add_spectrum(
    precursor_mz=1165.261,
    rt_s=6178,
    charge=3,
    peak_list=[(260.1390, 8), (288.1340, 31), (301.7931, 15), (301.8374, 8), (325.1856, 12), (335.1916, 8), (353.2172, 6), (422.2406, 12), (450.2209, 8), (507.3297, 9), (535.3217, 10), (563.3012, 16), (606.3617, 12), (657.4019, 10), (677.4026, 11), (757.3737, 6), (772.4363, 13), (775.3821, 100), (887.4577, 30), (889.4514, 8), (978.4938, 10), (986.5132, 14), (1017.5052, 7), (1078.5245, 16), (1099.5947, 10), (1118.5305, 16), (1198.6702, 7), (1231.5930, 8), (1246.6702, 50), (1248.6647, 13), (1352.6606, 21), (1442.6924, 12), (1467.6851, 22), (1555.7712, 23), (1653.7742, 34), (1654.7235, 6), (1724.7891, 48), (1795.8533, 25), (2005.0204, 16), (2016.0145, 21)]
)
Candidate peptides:
  TWLPYSSALSSGEVPVYTLEDVLVN[+0.9840]DIKGPSR - tentative
Precursor neutral mass: 3492.761 Da
Peak identities: 288.1340 = b2, 887.4577 = y8, 986.5132 = y9, 772.4363 = y7, 1099.5947 = y10, 657.4019 = y6, 260.1390 = a2, 1198.6702 = y11

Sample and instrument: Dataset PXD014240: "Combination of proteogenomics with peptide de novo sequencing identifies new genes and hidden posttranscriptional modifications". This one is from Sordaria macrospora. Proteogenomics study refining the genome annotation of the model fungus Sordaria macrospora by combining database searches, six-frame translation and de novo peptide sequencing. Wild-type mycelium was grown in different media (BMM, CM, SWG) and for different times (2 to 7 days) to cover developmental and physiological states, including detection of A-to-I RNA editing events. Experimental condition: strain: R19027 (wild type); genotype: wild type; genome: PRJNA391581; material: mycelium; time: 7 days; medium: BMM liquid medium; method: trypsin digestion, pH 8. The digest was prepared with trypsin.